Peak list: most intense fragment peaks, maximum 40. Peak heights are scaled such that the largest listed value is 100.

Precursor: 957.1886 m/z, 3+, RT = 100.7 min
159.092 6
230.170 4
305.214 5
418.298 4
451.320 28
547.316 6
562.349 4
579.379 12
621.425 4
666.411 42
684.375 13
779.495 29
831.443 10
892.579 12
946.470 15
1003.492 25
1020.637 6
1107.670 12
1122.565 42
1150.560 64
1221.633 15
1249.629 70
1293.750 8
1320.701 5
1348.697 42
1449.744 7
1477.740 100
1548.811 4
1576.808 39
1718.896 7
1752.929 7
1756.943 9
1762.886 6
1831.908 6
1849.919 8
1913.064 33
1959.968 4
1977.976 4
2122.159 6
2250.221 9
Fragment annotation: 159.092 is W immonium; 305.214 is cleaved tag; 451.320 is y1; 547.316 is b2; 562.349 is y2-NH3; 579.379 is y2; 666.411 is y3; 684.375 is b3; 779.495 is y4; 831.443 is b4; 892.579 is y5; 946.470 is b5; 1003.492 is b6; 1020.637 is y6; 1107.670 is y7; 1122.565 is a7; 1150.560 is b7; 1221.633 is a8; 1249.629 is b8; 1293.750 is y8; 1320.701 is a9; 1348.697 is b9; 1449.744 is a10; 1477.740 is b10; 1548.811 is a11; 1576.808 is b11; 1762.886 is b12; 1831.908 is b13-H2O; 1849.919 is b13; 1959.968 is b14-H2O; 1977.976 is b14
Possible identities:
* (+304.21)-NQHFDGFVVEVWSQLLSQK(+304.21), very high
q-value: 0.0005
Observed mass: 2868.544 Da
Stretches of unproven order: N1-Q2

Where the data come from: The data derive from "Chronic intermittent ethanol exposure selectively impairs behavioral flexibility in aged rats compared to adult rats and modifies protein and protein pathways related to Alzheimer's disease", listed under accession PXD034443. Taxonomy: Rattus norvegicus. Sample details: material: hippocampus; time: aged (70 weeks old at start); tmt mix: ethanol gavage and water gavage rats; fraction: 5. The digesting enzyme was trypsin. Instrument = Q Exactive HF.